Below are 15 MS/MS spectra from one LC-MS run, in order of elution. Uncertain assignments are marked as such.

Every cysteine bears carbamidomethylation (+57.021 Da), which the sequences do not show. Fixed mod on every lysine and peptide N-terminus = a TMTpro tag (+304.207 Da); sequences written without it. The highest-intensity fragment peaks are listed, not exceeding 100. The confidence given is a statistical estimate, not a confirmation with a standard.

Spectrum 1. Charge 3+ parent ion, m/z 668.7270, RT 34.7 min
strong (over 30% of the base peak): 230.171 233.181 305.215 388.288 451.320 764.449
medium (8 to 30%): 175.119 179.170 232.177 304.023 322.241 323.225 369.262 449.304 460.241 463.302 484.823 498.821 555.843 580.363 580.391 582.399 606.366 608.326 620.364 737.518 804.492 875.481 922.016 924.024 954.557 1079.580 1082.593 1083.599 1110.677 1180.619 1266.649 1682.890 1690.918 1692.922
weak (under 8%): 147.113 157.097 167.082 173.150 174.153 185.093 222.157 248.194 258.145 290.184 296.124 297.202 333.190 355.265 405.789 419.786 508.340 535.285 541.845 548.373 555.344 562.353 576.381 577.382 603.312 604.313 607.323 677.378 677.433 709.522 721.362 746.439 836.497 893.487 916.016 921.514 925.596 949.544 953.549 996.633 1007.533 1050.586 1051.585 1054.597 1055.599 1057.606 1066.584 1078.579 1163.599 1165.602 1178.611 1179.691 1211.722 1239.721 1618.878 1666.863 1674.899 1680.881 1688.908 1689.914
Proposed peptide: KTSANEPSEK selected as M+1
Reliability: 99%
Marked peaks: cleaved tag at 305.215, b1^2+ at 369.262, b2^2+ at 419.786, y1 at 451.320, b3^2+ at 463.302, b4^2+ at 498.821, b5^2+ at 555.843, y2-H2O at 562.353, y2 at 580.363, b6^2+ at 620.364, a1 at 709.522, b1 at 737.518, y4-H2O at 746.439, y4 at 764.449, y5-H2O at 875.481, y5 at 893.487, b3 at 925.596, b4 at 996.633, y6 at 1007.533, y7 at 1078.579, y7 13C at 1079.580, b5 at 1110.677, y8 at 1165.602, a6 at 1211.722, b6 at 1239.721, y9 at 1266.649

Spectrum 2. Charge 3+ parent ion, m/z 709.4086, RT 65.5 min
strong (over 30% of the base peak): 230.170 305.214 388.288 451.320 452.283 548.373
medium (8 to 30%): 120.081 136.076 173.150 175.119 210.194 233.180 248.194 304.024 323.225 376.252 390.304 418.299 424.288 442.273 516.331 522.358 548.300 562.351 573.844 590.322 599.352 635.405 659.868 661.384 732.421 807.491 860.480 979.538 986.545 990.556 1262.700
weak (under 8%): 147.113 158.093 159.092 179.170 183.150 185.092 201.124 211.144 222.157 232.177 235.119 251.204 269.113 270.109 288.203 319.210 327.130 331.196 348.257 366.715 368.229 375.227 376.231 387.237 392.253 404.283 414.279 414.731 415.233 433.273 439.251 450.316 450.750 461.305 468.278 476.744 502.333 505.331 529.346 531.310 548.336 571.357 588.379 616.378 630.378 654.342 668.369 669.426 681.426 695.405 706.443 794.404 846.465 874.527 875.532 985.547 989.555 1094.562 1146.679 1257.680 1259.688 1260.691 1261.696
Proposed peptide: FFKN[Deamidated]GDTASPK selected as M+1
Reliability: 90%
Marked peaks: immonium F at 120.081, cleaved tag at 305.214, a1 at 424.288, y1 at 451.320, b1 at 452.283, b3^2+ at 516.331, y2 at 548.373, a2 at 571.357, b4^2+ at 573.844, b2 at 599.352, y3 at 635.405, b6^2+ at 659.868, internal FKN[Deamidated] at 695.405, y4 at 706.443, y5 at 807.491, y7 at 979.538, y8 at 1094.562, b4 at 1146.679

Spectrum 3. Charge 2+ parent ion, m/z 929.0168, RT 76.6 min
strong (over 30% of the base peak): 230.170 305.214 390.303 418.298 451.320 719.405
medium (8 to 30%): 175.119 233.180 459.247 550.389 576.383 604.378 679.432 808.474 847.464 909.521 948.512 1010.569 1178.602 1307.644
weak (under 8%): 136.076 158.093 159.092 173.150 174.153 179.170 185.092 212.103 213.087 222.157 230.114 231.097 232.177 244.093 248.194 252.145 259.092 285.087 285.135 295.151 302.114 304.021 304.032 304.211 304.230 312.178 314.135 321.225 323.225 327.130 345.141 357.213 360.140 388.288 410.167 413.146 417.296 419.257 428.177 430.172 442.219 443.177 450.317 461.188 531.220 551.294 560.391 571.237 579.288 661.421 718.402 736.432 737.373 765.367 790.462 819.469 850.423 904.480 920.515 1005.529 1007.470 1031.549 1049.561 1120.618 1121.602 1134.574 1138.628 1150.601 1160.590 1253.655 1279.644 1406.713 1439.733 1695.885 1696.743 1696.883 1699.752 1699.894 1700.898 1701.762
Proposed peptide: LWDQTTEEVK
Reliability: 75%
Marked peaks: immonium W at 159.092, internal QT-H2O at 212.103, internal TE-H2O at 213.087, internal QT at 230.114, internal TE at 231.097, internal DQ at 244.093, internal EE at 259.092, internal WD at 302.114, cleaved tag at 305.214, internal DQT-H2O at 327.130, internal DQT at 345.141, internal TEE at 360.140, a1 at 390.303, b1 at 418.298, internal WDQ at 430.172, y1 at 451.320, internal TTEE at 461.188, internal WDQT at 531.220, y2 at 550.389, a2 at 576.383, b2 at 604.378, y3-H2O at 661.421, y3 at 679.432, b3 at 719.405, y4-H2O at 790.462, y4 at 808.474, a4 at 819.469, b4 at 847.464, y5 at 909.521, a5 at 920.515, b5 at 948.512, y6 at 1010.569, b6-H2O at 1031.549, b6 at 1049.561, y7-H2O at 1120.618, y7-NH3 at 1121.602, y7 at 1138.628, a7 at 1150.601, b7-H2O at 1160.590, b7 at 1178.602, y8 at 1253.655, a8 at 1279.644, b8 at 1307.644, b9 at 1406.713, y9 at 1439.733

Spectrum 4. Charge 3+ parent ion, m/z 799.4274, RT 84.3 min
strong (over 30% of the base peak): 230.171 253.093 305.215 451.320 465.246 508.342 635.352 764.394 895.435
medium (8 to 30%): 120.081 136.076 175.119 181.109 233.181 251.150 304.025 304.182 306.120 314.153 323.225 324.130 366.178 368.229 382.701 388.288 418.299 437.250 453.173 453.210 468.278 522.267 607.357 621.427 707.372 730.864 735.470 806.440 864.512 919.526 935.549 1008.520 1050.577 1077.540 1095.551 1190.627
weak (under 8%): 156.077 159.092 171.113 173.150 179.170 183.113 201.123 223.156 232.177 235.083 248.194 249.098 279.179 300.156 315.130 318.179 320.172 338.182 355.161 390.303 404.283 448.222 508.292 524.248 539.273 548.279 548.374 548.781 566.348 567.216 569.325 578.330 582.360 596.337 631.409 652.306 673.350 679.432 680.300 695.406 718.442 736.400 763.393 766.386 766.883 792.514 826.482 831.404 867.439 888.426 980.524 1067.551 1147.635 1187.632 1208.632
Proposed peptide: CGIEMLSLHDAENLGK selected as M+1
Reliability: 99%
Marked peaks: internal GI at 171.113, internal LS-H2O at 183.113, internal LS at 201.123, internal LH-CO at 223.156, internal LH at 251.150, internal HD at 253.093, internal GIE at 300.156, cleaved tag at 305.215, internal AEN at 315.130, internal SLH-H2O at 320.172, internal HDA at 324.130, internal SLH at 338.182, internal LHD at 366.178, a1 at 437.250, y1 at 451.320, internal HDAE at 453.173, internal SLHD at 453.210, b1 at 465.246, y6^2+ at 468.278, y2 at 508.342, b2 at 522.267, a3 at 607.357, y3 at 621.427, b3 at 635.352, b9^2+ at 673.350, y4-NH3 at 718.442, b10^2+ at 730.864, y4 at 735.470, a4 at 736.400, b4 at 764.394, b11^2+ at 766.386, b11^2+ 13C at 766.883, y5 at 864.512, a5 at 867.439, b5 at 895.435, y6 at 935.549, a6 at 980.524, b6 at 1008.520, y7 at 1050.577, a7 at 1067.551, b7-H2O at 1077.540, b7 at 1095.551, y8 at 1187.632, b8-H2O at 1190.627, b8 at 1208.632

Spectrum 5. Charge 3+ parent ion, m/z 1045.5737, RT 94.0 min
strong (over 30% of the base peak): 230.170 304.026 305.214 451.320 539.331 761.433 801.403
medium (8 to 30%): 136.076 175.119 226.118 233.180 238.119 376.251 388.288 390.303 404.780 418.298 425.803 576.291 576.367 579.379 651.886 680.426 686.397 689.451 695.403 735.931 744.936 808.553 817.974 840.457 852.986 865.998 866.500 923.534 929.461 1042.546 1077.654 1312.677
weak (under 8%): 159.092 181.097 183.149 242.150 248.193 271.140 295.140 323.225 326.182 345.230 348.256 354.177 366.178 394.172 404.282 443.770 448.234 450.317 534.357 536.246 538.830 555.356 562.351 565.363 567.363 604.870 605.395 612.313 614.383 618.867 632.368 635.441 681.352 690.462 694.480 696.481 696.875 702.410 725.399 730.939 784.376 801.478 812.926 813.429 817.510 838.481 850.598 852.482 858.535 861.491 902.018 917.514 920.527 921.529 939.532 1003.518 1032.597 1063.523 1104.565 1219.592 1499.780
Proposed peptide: LKPECLGDISVGN[Deamidated]VLQPGAGAAMAR selected as M+1
Reliability: 60%
Close rivals: LKPECLGDISVGNVLQPGAGAAMAR selected as M+2 (confidence 25%)
A deamidated peptide is hard to tell from a heavier isotope of the unmodified one.
Marked peaks, taking the likeliest candidate: y1 at 175.119, internal PGA at 226.118, internal AGAA at 271.140, cleaved tag at 305.214, internal QPGA at 354.177, a1 at 390.303, b1 at 418.298, b2^2+ at 425.803, y4 at 448.234, y6 at 576.291, b5^2+ at 618.867, b7-NH3^2+ at 695.403, b8^2+ at 761.433, y9-NH3 at 784.376, y9 at 801.403, b9^2+ at 817.974, b2 at 850.598, b10-H2O^2+ at 852.482, b10-H2O^2+ 13C at 852.986, b10^2+ at 861.491, b11-H2O^2+ at 902.018, y10 at 929.461, b12^2+ at 939.532, y11 at 1042.546

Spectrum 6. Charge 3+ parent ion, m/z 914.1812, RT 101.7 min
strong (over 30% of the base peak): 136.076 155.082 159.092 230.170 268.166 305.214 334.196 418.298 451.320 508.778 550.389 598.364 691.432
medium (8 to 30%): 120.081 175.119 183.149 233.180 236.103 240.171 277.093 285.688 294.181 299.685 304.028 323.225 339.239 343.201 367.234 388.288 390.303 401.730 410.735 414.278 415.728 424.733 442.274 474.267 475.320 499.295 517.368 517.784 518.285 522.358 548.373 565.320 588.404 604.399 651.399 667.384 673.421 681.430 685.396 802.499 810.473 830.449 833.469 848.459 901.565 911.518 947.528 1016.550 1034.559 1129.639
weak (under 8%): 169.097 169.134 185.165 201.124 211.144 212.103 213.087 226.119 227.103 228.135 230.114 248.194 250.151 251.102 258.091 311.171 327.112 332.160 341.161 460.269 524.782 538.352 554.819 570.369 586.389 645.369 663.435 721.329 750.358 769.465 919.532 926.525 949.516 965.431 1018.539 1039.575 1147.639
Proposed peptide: HGVSYVSLWPGLVQTEMVK selected as M+2
Reliability: 99%
Marked peaks: immonium Y at 136.076, internal PG at 155.082, immonium W at 159.092, internal SL at 201.124, internal QT-H2O at 212.103, internal VQ at 228.135, internal QT at 230.114, b2^2+ at 250.151, internal SY at 251.102, internal PGL at 268.166, b3^2+ at 299.685, cleaved tag at 305.214, b4-H2O^2+ at 334.196, internal WPG at 341.161, b4^2+ at 343.201, internal PGLV at 367.234, a1 at 414.278, b5-H2O^2+ at 415.728, b5^2+ at 424.733, b1 at 442.274, y1 at 451.320, b6^2+ at 474.267, b2 at 499.295, b7-H2O^2+ at 508.778, b7^2+ at 517.784, b7^2+ 13C at 518.285, y2 at 550.389, b8-H2O^2+ at 565.320, a3 at 570.369, b3 at 598.364, b4-H2O at 667.384, y3 at 681.430, b4 at 685.396, y4 at 810.473, b5-H2O at 830.449, b5 at 848.459, y5 at 911.518, a6 at 919.532, b6 at 947.528, b7-H2O at 1016.550, b7 at 1034.559, y6 at 1039.575, b8-H2O at 1129.639, b8 at 1147.639

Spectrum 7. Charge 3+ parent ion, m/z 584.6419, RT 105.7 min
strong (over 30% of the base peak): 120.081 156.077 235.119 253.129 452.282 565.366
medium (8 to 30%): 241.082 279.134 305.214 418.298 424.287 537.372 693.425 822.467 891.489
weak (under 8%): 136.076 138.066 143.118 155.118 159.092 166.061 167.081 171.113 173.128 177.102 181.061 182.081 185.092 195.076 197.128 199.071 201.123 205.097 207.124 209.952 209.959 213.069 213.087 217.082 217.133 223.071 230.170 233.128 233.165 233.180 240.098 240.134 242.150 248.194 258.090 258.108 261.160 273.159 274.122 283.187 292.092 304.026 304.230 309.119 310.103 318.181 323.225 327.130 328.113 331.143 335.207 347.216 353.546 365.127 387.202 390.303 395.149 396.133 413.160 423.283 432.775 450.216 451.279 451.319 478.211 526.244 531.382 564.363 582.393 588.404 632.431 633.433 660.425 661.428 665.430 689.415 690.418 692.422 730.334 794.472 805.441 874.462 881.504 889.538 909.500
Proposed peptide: FIQESIFGLCPH
Reliability: 99%
Marked peaks: immonium F at 120.081, y1-H2O at 138.066, internal GL-CO at 143.118, y1 at 156.077, internal GL at 171.113, internal SI-CO at 173.128, internal FG-CO at 177.102, internal ES-H2O at 199.071, internal SI at 201.123, internal FG at 205.097, internal ES at 217.082, internal IF-CO at 233.165, y2-H2O at 235.119, internal QE-H2O at 240.098, internal IQ at 242.150, y2 at 253.129, internal CP at 258.090, internal QE at 258.108, internal IF at 261.160, internal LC at 274.122, cleaved tag at 305.214, internal IFG at 318.181, internal GLC at 331.143, y3-H2O at 395.149, y3 at 413.160, a1 at 424.287, b1 at 452.282, internal FGLC at 478.211, y4 at 526.244, a2 at 537.372, b2 at 565.366, a3 at 665.430, b3 at 693.425, y6 at 730.334, a4 at 794.472, b4-NH3 at 805.441, b4 at 822.467, a5 at 881.504, b5-H2O at 891.489, b5 at 909.500

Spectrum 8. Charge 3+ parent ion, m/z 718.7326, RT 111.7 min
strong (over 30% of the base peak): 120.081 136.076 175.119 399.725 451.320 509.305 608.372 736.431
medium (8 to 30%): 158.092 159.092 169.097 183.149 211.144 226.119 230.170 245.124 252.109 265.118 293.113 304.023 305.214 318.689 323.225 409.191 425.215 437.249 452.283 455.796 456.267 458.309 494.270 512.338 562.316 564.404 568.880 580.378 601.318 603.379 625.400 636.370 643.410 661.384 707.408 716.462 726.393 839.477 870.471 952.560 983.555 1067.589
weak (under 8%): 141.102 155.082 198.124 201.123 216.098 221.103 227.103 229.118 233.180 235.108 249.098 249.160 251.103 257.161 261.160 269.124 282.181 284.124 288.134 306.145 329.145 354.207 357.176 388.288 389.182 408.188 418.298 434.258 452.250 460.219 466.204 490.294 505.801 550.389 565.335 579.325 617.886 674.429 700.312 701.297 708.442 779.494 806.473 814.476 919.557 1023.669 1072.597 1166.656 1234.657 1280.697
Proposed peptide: FGVQHNVDIIFASFVR selected as M+1
Reliability: 99%
Marked peaks: immonium F at 120.081, y1-NH3 at 158.092, y1 at 175.119, y2-NH3 at 257.161, internal FAS-H2O at 288.134, cleaved tag at 305.214, internal FAS at 306.145, internal NVD at 329.145, b5^2+ at 437.249, b1 at 452.283, internal HNVD at 466.204, b6^2+ at 494.270, b2 at 509.305, y5 at 579.325, a3 at 580.378, b8^2+ at 601.318, b3 at 608.372, y6 at 726.393, b4 at 736.431, y7 at 839.477, y8 at 952.560, y9 at 1067.589, y10 at 1166.656, y11 at 1280.697

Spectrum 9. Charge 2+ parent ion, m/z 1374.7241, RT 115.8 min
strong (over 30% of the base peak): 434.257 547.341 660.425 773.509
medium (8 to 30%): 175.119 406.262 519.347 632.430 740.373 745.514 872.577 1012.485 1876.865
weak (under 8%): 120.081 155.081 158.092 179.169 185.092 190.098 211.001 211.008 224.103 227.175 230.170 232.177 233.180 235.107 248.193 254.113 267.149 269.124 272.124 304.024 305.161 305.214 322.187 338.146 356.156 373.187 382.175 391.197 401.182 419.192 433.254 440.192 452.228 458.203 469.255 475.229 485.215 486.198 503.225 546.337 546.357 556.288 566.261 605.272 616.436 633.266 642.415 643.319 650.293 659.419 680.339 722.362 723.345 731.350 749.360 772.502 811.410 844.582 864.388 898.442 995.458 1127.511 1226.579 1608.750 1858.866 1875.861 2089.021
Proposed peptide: EILLVPGNSFFVDNSAPSSFFR selected as M+1
Reliability: 99%
Marked peaks: immonium F at 120.081, internal PG at 155.081, y1-NH3 at 158.092, y1 at 175.119, internal PS at 185.092, internal IL at 227.175, internal SF at 235.107, internal PSS-H2O at 254.113, internal PGN at 269.124, internal PSS at 272.124, y2-NH3 at 305.161, cleaved tag at 305.214, y2 at 322.187, internal PGNS at 356.156, internal SFF at 382.175, a1 at 406.262, internal PSSF at 419.192, b1 at 434.257, y3-NH3 at 452.228, y3 at 469.255, internal PGNSF at 503.225, a2 at 519.347, b2 at 547.341, y4 at 556.288, internal PSSFF at 566.261, a3 at 632.430, b3-H2O at 642.415, y5 at 643.319, internal PGNSFF at 650.293, b3 at 660.425, y6-H2O at 722.362, y6-NH3 at 723.345, y6 at 740.373, a4 at 745.514, b4 at 773.509, y7 at 811.410, a5 at 844.582, b5 at 872.577, y8 at 898.442, y9-NH3 at 995.458, y9 at 1012.485, y10 at 1127.511, y11 at 1226.579, y17 at 1875.861, y17 13C at 1876.865

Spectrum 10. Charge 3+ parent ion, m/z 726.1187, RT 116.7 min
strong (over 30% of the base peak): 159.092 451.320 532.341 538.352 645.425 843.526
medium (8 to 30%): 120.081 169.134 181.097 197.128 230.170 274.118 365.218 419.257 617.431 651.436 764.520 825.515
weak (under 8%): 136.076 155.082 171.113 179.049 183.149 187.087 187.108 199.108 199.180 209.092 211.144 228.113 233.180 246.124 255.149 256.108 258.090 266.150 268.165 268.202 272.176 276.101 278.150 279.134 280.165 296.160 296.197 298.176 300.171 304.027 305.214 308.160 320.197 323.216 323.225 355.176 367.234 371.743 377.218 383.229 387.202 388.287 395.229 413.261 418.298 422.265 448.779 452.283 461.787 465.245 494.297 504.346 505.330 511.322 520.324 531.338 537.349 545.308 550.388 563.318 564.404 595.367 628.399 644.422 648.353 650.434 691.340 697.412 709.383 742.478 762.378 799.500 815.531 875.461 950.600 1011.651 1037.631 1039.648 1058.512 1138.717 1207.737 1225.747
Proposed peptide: NLLPTPVVSWLISK selected as M+1
Reliability: 99%
Marked peaks: immonium W at 159.092, internal PV-CO at 169.134, internal PT-CO at 171.113, internal PT-H2O at 181.097, internal LP-CO at 183.149, internal VS at 187.108, internal PV at 197.128, internal PT at 199.108, internal LP at 211.144, internal SW-CO at 246.124, internal SW-H2O at 256.108, internal WL-CO at 272.176, internal SW at 274.118, internal PTP-H2O at 278.150, internal TPV-H2O at 280.165, internal PTP at 296.160, internal PVV at 296.197, internal TPV at 298.176, internal WL at 300.171, cleaved tag at 305.214, internal PVVS at 383.229, internal SWL at 387.202, internal PTPV at 395.229, b1 at 419.257, y1 at 451.320, internal PTPVV at 494.297, a2 at 504.346, b2 at 532.341, y2 at 538.352, a3 at 617.431, b3-NH3 at 628.399, b3 at 645.425, y3 at 651.436, b4 at 742.478, y4 at 764.520, a5 at 815.531, b5-H2O at 825.515, b5 at 843.526, y5 at 950.600, a7 at 1011.651, y6 at 1037.631, b7 at 1039.648, b8 at 1138.717, b9-H2O at 1207.737, b9 at 1225.747

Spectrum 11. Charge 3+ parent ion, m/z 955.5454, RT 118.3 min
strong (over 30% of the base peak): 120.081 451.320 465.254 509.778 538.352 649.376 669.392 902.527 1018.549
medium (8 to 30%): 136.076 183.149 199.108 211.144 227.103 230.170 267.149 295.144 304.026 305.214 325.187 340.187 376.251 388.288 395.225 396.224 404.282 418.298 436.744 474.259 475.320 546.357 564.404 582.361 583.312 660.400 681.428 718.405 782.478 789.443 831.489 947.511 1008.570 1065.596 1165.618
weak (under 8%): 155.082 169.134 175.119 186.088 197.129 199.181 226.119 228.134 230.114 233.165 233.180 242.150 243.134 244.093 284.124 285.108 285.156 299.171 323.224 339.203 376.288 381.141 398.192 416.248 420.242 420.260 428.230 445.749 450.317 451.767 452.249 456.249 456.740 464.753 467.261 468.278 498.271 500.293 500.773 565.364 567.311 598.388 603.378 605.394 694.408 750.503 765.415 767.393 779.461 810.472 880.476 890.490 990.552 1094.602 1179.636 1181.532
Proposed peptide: VAAGDLAPINAFIGGLAAQEVMK
Reliability: 99%
Marked peaks: immonium F at 120.081, internal IGG at 228.134, internal GLA at 242.150, internal AGD at 244.093, internal INA at 299.171, cleaved tag at 305.214, internal PIN at 325.187, a1 at 376.288, internal APIN at 396.224, b1 at 404.282, y1 at 451.320, b2 at 475.320, b3 at 546.357, y2 at 582.361, b4 at 603.378, y3 at 681.428, b5 at 718.405, y4 at 810.472, b6 at 831.489, b7 at 902.527, y17-H2O^2+ at 1008.570, y18-NH3^2+ at 1065.596

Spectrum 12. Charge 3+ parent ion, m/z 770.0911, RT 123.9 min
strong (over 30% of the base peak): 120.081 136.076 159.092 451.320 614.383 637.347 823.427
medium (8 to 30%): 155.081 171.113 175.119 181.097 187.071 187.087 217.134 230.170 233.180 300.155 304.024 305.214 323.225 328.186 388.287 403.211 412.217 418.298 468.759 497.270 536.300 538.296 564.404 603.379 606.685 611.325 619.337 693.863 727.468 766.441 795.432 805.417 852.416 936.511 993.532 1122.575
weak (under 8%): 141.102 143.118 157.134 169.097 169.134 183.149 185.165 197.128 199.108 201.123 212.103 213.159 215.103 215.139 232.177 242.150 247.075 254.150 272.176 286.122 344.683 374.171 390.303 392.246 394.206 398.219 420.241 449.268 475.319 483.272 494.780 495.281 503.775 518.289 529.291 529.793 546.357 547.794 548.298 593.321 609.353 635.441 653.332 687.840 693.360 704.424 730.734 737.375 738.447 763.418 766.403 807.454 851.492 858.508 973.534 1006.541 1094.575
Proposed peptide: SGSTWIGEIVDMIYK selected as M+1
Reliability: 99%
Marked peaks: immonium Y at 136.076, internal IG-CO at 143.118, immonium W at 159.092, internal IG at 171.113, internal IV-CO at 185.165, internal GE at 187.071, internal IV at 213.159, internal VD at 215.103, internal DM at 247.075, internal IGE at 300.155, cleaved tag at 305.214, internal IVD at 328.186, b1 at 392.246, b2 at 449.268, y1 at 451.320, b3-H2O at 518.289, b3 at 536.300, a4 at 609.353, y2 at 614.383, b4-H2O at 619.337, b4 at 637.347, y3 at 727.468, a5 at 795.432, b5-H2O at 805.417, b5 at 823.427, y4 at 858.508, b6 at 936.511, y5 at 973.534, b7 at 993.532, a8 at 1094.575, b8 at 1122.575

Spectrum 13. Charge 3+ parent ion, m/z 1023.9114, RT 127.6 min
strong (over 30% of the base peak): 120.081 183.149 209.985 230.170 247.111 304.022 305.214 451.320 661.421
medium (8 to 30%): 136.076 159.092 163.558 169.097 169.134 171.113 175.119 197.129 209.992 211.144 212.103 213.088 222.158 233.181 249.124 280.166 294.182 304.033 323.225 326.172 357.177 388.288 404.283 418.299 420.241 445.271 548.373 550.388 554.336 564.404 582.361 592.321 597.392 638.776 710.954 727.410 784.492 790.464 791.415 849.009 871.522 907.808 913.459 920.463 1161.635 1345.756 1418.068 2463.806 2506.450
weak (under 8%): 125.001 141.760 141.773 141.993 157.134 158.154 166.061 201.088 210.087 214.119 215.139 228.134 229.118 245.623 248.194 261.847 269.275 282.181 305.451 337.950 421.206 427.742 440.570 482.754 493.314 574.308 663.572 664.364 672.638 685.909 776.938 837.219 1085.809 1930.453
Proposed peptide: IKELTQVFEFQLASEDMK selected as M+1
Reliability: 99%
Marked peaks: immonium F at 120.081, cleaved tag at 305.214, b1 at 418.299, y1 at 451.320, y2 at 582.361, b5^2+ at 597.392, b6^2+ at 661.421, b7^2+ at 710.954, b8^2+ at 784.492, b9^2+ at 849.009, y5 at 913.459

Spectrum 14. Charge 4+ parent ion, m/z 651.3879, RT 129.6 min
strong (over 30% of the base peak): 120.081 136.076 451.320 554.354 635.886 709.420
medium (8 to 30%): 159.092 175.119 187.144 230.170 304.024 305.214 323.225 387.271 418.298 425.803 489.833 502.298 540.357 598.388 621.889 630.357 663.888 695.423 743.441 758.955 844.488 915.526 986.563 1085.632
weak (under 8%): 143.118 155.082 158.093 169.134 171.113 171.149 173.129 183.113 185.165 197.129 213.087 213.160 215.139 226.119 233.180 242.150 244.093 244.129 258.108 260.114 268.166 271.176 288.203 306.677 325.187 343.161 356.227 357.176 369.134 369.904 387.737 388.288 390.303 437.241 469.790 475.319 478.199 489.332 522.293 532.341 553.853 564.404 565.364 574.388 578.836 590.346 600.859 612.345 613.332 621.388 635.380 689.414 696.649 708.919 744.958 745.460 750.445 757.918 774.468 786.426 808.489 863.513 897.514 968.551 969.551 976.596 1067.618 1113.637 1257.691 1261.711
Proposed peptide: LKQEYFVVAATLQDVIR selected as M+1
Reliability: 99%
Marked peaks: immonium F at 120.081, immonium Y at 136.076, internal VA-CO at 143.118, y1-NH3 at 158.093, internal VA at 171.113, y1 at 175.119, internal VI-CO at 185.165, internal TL-CO at 187.144, internal TL-H2O at 197.129, internal VI at 213.160, internal TL at 215.139, internal AAT-H2O at 226.119, internal LQ at 242.150, internal QD at 244.093, internal AAT at 244.129, internal QE at 258.108, y2-NH3 at 271.176, y2 at 288.203, cleaved tag at 305.214, y5-H2O^2+ at 306.677, internal QDV at 343.161, internal LQD at 357.176, y3 at 387.271, a1 at 390.303, b1 at 418.298, b2^2+ at 425.803, b3^2+ at 489.833, y4 at 502.298, b4^2+ at 554.354, y5-H2O at 612.345, y5-NH3 at 613.332, y5 at 630.357, b5^2+ at 635.886, b6^2+ at 709.420, y6 at 743.441, b7-NH3^2+ at 750.445, b7^2+ at 758.955, b8^2+ at 808.489, y7 at 844.488, y8-H2O at 897.514, y8 at 915.526, y9-H2O at 968.551, y9-H2O 13C at 969.551, y9 at 986.563, y10-H2O at 1067.618, y10 at 1085.632

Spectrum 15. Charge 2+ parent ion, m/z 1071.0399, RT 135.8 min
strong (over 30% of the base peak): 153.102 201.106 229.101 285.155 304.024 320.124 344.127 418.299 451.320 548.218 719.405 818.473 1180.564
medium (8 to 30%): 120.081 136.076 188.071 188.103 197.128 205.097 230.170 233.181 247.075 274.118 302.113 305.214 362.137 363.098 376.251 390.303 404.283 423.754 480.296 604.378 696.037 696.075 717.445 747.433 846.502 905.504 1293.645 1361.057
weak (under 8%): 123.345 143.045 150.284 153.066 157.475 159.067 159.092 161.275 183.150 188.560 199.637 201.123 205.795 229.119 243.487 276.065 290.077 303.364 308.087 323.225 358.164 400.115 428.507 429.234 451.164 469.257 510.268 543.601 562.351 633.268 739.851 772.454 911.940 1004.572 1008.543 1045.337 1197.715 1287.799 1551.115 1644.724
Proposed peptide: LWDVSCDLLGLPM[Oxidation]DW selected as M+1
Reliability: 85%
Marked peaks: immonium W at 159.092, y1 at 205.097, y2-H2O at 302.113, cleaved tag at 305.214, y2 at 320.124, internal SCD at 363.098, a1 at 390.303, b1 at 418.299, b2 at 604.378, b3 at 719.405, b4 at 818.473, b5 at 905.504, b7 at 1180.564, b8 at 1293.645

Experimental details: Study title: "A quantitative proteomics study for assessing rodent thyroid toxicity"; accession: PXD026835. The specimen is from Rattus norvegicus. Proteolysis: trypsin. Spectra from Q Exactive HF, fragmentation method HCD.